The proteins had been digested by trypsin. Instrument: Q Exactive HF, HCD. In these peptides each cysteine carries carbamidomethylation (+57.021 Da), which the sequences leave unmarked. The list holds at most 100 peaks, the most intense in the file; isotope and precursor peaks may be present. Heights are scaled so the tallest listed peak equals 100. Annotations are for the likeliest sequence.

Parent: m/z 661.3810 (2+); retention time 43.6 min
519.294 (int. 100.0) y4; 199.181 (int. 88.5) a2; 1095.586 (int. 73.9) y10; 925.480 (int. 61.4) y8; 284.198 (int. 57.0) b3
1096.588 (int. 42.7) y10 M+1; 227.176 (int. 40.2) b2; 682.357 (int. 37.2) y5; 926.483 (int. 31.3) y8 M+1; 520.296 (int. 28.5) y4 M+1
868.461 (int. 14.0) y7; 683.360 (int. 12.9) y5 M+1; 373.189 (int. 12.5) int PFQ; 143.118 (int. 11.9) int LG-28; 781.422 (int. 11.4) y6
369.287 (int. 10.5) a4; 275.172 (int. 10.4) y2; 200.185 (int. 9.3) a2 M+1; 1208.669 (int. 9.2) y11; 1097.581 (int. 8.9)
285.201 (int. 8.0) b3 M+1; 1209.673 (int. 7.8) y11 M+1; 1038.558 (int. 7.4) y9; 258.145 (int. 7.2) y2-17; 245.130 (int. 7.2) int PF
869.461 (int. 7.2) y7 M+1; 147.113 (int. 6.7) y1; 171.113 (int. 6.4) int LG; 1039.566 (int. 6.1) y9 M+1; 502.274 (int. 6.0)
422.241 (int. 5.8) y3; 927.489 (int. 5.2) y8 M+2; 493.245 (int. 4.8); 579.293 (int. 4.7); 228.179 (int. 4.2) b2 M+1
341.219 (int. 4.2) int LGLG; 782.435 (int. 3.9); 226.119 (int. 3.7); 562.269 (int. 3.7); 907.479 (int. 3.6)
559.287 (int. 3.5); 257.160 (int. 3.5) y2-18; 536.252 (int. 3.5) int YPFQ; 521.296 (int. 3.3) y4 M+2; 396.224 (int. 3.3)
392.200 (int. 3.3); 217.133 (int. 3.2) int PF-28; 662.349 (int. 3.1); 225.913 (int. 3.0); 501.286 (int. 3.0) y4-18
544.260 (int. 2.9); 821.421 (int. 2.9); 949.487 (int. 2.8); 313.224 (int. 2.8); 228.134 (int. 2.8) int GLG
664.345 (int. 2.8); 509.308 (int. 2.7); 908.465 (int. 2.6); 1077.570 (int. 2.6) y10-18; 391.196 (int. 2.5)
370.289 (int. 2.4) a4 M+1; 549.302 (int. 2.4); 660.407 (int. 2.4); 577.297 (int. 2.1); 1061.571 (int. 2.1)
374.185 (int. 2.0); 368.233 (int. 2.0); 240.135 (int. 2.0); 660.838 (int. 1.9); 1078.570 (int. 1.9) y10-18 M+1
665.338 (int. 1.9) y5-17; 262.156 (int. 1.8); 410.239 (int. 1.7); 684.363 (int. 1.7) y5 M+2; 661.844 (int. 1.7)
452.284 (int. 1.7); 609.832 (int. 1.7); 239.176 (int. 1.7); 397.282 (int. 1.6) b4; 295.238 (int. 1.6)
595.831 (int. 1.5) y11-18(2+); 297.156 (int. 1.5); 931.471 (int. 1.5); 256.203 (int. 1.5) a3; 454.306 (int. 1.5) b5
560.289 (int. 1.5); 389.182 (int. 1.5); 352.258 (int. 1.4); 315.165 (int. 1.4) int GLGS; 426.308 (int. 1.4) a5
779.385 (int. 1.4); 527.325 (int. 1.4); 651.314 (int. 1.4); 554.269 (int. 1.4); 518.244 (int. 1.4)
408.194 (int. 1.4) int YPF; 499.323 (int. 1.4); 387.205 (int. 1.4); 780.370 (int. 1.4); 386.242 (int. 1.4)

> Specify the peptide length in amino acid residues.
12 residues in total.

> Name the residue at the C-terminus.
Lysine, i.e. K.

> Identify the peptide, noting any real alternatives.
ILGLGSVYPFQK (99%)

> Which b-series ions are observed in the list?
b2, b3, b4 and b5.

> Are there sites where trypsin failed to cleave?
No, none.

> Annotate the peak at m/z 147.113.
The peak at m/z 147.113 belongs to y1, i.e. the last residue (K), charge 1+.